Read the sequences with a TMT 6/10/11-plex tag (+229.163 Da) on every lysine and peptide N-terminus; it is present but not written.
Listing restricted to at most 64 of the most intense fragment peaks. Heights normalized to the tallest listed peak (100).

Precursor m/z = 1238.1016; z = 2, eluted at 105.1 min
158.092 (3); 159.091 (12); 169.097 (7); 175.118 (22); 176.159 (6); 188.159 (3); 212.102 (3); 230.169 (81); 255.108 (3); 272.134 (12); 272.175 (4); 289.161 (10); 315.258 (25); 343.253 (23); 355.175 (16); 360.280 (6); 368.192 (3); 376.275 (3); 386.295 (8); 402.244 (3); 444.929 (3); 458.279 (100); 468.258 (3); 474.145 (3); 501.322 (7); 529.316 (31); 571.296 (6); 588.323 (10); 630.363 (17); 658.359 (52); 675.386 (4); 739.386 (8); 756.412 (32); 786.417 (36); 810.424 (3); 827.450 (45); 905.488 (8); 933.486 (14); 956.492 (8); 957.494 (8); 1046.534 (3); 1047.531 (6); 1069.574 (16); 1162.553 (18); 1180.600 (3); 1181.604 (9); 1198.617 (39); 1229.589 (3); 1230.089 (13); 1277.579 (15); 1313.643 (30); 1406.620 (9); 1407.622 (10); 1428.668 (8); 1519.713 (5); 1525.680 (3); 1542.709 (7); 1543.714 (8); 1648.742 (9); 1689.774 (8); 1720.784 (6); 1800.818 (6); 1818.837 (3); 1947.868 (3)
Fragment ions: 175.118 [y1 +R], 289.161 [y2 +N], 402.244 [y3 +L], 588.323 [y4 +W], 756.412 [y6 +PA], 827.450 [y7 +A], 956.492 [y8 +E], 1069.574 [y9 +L], 1198.617 [y10 +E], 1313.643 [y11 +D], 1428.668 [y12 +D], 1542.709 [y13 +N], 1689.774 [y14 +F], 343.253 [b1 +L], 458.279 [b2 +D], 529.316 [b3 +A], 658.359 [b4 +E], 786.417 [b5 +Q], 933.486 [b6 +F], 1047.531 [b7 +N], 1162.553 [b8 +D], 1277.579 [b9 +D], 1406.620 [b10 +E], 1519.713 [b11 +L], 1648.742 [b12 +E], 158.092 [y1-17], 272.134 [y2-17], 571.296 [y4-17], 739.386 [y6-17], 810.424 [y7-17], 1180.600 [y10-18], 1525.680 [y13-17], 1800.818 [y15-17], 315.258 [a1], 501.322 [a3], 630.363 [a4], 905.488 [a6], 1229.589 [p-17^2], 169.097 [internal AP], 355.175 [internal PAW], 468.258 [internal PAWL], 474.145 [internal NDDE], 159.091 [imm W], 230.169 [intact tag], 957.494 [y8 13C], 1407.622 [b10 13C], 1543.714 [y13 13C]
Best hit: LDAEQFNDDELEAPAWLNR - 99%
Mods: only the fixed ones
Monoisotopic mass: 2474.1917 Da
Bond coverage: 17 of 18
Protein match: RE66124p (CG13657, Q8SZQ8)
Position in protein: 5-23
Protein's organism: Drosophila melanogaster
Order not shown by the fragments: P14-A15

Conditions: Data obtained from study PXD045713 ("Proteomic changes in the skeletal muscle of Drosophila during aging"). This one is from Drosophila melanogaster. Conditions of this sample: run type: fraction series; strain: w1118; material: thorax (skeletal muscle), male; mixed conditions: age 1 week and 8 weeks; fraction: 5. Protease for the digest: trypsin. Spectra were acquired by HCD fragmentation; the instrument was Orbitrap Fusion.